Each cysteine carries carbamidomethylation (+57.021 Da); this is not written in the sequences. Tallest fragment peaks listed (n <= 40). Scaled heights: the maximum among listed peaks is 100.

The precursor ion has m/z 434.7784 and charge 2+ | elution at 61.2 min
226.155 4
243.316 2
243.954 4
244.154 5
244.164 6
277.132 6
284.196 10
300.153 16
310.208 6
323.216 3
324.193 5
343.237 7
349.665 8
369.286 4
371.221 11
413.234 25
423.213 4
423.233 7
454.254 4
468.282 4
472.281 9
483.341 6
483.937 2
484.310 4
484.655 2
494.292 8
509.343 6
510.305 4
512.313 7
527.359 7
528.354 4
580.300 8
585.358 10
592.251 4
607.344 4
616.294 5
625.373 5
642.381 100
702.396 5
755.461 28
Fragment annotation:
y2 +PK 244.164
y3 +V 343.237
y4 +E 472.281
y5 +I 585.358
y6 +G 642.381
y7 +L 755.461
b3 +LLG 284.196
y2-H2O 226.155
int GIE 300.153
Potential peptides:
1. LLGIEVPK (confidence 0.99)
PTMs: none
Formula: C41H73N9O11
Precursor error: -0.8 ppm
Intensity explained: 52%
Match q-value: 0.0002
Protein's organism: Flavobacterium johnsoniae
Order taken from the database: P7-K8

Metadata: Organism(s): Flavobacterium johnsoniae. Digestion of the proteins employed trypsin. Acquisition instrument: timsTOF Pro.